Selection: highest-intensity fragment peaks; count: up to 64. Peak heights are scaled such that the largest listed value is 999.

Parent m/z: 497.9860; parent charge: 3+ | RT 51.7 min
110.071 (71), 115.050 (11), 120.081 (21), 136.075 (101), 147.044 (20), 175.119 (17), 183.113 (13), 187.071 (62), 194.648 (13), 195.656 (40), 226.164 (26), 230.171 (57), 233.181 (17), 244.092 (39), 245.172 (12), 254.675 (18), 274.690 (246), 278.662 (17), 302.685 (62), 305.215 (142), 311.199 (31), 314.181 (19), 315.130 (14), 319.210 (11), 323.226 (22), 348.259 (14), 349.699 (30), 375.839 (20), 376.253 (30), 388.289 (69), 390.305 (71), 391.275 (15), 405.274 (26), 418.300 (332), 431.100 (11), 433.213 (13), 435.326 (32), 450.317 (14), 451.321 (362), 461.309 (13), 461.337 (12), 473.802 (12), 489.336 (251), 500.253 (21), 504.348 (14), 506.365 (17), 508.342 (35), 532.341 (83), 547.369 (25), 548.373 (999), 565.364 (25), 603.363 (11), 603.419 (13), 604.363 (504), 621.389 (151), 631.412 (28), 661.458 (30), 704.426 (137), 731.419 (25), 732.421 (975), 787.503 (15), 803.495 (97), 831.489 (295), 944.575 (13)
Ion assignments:
- 451.321: y1 +K[+304.2071]
- 226.164: y1++
- 548.373: y2 +P
- 274.690: y2++
- 661.458: y3 +I
- 418.300: b1 +[+304.2071]-I
- 489.336: b2 +A
- 604.363: b3 +D
- 732.421: b4 +Q
- 831.489: b5 +V
- 944.575: b6 +I
- 390.305: a1
- 461.337: a2
- 704.426: a4
- 803.495: a5
- 187.071: int(AD)
- 244.092: int(DQ)
- 315.130: int(ADQ)
- 305.215: whole tag
Assignment: [+304.2071]-IADQVIPK[+304.2071], 0.99
Calculated mass: 1490.9318 Da | Precursor error: +3.0 ppm | Organism: Homo sapiens | Residues the ladder does not order: none

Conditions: The sample material stems from Homo sapiens. Proteins were proteolysed with trypsin. Method used for fragmentation: HCD.